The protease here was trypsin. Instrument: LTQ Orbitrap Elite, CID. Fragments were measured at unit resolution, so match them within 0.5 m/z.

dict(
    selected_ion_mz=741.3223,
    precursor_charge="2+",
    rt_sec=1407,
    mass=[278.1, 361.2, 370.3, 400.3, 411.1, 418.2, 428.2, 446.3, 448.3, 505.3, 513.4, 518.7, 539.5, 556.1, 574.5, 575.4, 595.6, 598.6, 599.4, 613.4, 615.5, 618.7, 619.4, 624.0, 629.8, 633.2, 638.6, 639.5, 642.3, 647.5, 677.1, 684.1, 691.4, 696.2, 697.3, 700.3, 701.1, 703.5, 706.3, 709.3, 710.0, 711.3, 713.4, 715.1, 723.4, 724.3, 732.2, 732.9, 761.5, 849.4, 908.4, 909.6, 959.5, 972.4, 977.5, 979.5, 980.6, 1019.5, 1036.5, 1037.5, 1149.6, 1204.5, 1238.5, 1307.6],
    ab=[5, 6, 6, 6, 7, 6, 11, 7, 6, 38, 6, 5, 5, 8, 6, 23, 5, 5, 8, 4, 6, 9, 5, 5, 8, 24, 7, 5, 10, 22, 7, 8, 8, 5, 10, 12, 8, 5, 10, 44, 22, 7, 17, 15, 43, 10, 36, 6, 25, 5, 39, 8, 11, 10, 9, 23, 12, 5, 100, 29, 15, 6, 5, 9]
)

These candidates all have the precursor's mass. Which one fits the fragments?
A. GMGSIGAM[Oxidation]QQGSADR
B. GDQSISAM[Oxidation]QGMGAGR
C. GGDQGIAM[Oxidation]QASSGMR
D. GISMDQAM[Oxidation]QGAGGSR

A
Tally of matched b and y ions: 18 for A, 1 for B, 3 for C and 2 for D.

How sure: fairly confident
Peak assignments: 361.2 -> y3, 418.2 -> a5, 428.2 -> b5-H2O, 446.3 -> b5, 448.3 -> y4, 505.3 -> y5, 518.7 -> y10(2+), 575.4 -> y11(2+), 647.5 -> y13(2+), 703.5 -> b8-H2O, 732.2 -> precursor-H2O(2+), 761.5 -> y7, 849.4 -> b9, 908.4 -> y8, 909.6 -> y8 13C, 959.5 -> b10-H2O, 977.5 -> b10, 979.5 -> y9, 980.6 -> y9 13C, 1019.5 -> y10-NH3, 1036.5 -> y10, 1037.5 -> y10 13C, 1149.6 -> y11, 1307.6 -> b14